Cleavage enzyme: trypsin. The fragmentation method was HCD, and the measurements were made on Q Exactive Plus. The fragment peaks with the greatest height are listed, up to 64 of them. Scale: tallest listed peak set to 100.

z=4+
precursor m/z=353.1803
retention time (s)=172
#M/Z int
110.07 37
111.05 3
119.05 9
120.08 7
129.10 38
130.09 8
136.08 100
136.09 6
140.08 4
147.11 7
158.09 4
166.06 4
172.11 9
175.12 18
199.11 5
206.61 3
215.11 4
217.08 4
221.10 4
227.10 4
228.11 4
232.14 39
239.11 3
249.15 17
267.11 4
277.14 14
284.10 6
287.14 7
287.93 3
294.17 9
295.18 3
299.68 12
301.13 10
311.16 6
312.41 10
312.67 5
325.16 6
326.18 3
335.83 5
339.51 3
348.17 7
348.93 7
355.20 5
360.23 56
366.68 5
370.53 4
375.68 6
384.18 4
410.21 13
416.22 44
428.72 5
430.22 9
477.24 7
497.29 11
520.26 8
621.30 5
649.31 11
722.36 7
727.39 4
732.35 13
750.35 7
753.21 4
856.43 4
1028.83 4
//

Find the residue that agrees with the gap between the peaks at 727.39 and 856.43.
For a gap of 129.04, the match is glutamate (E), with residue mass 129.04.

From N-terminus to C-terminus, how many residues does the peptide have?
A total of 11 residues.

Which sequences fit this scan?
YHRPEETHKGR
Confidence: 0.99
Competing matches: none

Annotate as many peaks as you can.
- imm H, 110.07
- imm Y, 136.08
- y1-17, 158.09
- y3-17^2, 172.11
- y1, 175.12
- internal PE-28, 199.11
- y2-17, 215.11
- internal TH-18, 221.10
- internal PE, 227.10
- y2, 232.14
- internal TH, 239.11
- y4^2, 249.15
- internal HR, 294.17
- y5^2, 299.68
- b2, 301.13
- y10^4, 312.41
- y10^4 M+1, 312.67
- precursor-17^4, 348.93
- y6-18^2, 355.20
- y3, 360.23
- y9^3, 370.53
- y10^3, 416.22
- y7^2, 428.72
- y8^2, 477.24
- y4, 497.29
- internal HRPE, 520.26
- y6, 727.39
- y7, 856.43